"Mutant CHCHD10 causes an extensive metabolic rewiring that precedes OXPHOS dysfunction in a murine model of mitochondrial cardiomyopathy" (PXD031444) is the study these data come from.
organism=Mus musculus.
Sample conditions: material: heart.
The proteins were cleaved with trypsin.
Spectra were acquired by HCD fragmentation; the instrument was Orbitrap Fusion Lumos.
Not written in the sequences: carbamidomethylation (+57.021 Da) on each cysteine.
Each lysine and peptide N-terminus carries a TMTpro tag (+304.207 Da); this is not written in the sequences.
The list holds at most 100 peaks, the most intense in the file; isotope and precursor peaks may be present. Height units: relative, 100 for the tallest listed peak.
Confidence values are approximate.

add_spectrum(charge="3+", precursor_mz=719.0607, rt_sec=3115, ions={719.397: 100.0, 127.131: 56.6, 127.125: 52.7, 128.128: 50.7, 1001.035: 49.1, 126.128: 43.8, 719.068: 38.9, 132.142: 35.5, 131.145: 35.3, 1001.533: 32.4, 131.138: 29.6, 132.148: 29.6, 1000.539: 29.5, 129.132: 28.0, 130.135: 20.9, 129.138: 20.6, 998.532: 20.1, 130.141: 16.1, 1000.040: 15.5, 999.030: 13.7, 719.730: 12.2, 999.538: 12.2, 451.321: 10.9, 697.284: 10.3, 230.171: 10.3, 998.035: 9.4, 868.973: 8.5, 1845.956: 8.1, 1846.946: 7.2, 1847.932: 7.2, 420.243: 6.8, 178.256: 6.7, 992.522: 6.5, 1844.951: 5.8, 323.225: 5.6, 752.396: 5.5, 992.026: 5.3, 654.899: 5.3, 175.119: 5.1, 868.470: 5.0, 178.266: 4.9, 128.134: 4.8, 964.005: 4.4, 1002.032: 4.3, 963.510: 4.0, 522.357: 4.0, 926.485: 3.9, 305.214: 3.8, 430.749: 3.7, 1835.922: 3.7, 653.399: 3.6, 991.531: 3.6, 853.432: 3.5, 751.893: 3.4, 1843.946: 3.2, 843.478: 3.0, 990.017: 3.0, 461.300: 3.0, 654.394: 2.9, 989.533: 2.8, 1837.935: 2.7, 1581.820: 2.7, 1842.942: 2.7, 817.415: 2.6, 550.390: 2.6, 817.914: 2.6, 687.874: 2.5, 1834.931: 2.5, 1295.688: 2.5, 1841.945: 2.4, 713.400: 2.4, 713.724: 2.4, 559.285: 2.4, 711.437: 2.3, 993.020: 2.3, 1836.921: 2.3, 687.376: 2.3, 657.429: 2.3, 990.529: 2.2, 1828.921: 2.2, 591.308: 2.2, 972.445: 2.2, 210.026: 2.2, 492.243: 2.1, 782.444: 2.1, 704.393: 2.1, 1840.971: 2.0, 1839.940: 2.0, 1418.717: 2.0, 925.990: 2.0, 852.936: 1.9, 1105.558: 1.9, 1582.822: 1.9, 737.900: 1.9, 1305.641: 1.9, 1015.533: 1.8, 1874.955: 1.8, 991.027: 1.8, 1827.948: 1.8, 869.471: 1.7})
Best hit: DNGIRPSSLEQ[Deamidated]MAK [99%]
Precursor error: +0.1 ppm | Protein match: Trifunctional enzyme subunit beta, mitochondrial (Hadhb, Q99JY0) | Precursor neutral mass: 2154.160 Da
Assigned peaks:
mz,ion
127.131,reporter ion
127.125,reporter ion
128.128,reporter ion
126.128,reporter ion
132.142,reporter ion
131.145,reporter ion
131.138,reporter ion
132.148,reporter ion
129.132,reporter ion
130.135,reporter ion
129.138,reporter ion
130.141,reporter ion
451.321,y(1)
868.973,y(13)++ iso1
420.243,b(1)
752.396,b(11)++ iso1
868.470,y(13)++
128.134,reporter ion
522.357,y(2)
305.214,tag ion
430.749,b(5)++
653.399,y(3)
853.432,b(13)++ iso1
751.893,b(11)++
817.415,b(12)++
817.914,b(12)++ iso1
687.874,b(10)++ iso1
1295.688,y(9)
687.376,b(10)++
591.308,b(3)
782.444,y(4)
704.393,b(4)
852.936,b(13)++
869.471,y(13)++ iso2